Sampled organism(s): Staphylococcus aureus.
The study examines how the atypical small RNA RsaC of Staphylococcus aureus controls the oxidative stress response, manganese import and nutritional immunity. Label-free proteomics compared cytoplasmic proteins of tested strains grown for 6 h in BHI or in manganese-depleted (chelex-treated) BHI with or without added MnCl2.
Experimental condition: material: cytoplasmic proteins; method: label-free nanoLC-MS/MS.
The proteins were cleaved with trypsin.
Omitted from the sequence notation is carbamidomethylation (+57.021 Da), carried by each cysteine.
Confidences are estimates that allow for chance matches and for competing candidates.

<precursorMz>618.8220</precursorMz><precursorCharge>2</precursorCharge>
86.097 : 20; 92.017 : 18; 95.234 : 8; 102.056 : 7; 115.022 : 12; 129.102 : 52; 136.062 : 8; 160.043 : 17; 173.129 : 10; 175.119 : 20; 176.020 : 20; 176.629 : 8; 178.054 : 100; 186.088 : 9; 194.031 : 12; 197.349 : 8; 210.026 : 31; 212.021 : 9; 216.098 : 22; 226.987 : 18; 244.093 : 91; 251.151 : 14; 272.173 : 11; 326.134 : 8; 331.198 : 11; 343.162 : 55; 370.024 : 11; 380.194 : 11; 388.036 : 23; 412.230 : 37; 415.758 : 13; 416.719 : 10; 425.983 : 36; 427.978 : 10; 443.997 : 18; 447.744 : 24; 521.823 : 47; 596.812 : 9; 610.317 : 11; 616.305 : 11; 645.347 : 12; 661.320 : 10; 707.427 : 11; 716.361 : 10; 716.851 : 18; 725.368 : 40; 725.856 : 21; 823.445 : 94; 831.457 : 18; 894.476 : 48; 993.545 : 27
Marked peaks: y1 +R 175.119, y2 +P 272.173, y6 823.445, y6(2+) 412.230, y7 +A 894.476, y7(2+) 447.744, y8 +V 993.545, b2 +NE 244.093, b3 +V 343.162, b3-NH3 326.134, a2 216.098, prec-NH3(2+) 610.317, immonium E 102.056
Proposed sequence: NEVAPYKYPR - secure, 99%
Calculated mass: 1235.6299 Da; Error: -0.3 ppm; Explained intensity: 39%; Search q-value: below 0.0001